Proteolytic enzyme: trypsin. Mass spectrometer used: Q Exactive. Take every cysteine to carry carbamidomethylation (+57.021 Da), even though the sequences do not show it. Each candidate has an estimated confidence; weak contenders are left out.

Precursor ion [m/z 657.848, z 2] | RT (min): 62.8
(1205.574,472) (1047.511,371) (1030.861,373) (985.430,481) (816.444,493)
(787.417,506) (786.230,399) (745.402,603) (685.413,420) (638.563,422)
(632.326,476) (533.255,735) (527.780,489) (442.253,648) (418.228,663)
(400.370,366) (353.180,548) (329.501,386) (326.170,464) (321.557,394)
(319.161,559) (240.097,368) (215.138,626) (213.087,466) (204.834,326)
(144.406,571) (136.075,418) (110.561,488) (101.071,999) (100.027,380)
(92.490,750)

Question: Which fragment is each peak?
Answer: y_3 at 319.161 | y_4 at 418.228 | y_5 at 533.255 | y_6 at 632.326 | y_7 at 745.402 | y_8 at 816.444 | y_10-H2O^2+ at 527.780 | b_3-H2O at 353.180 | a_2 at 215.138 | immonium Q at 101.071

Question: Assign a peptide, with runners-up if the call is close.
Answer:
1) EIQQALVDVGDK [99%]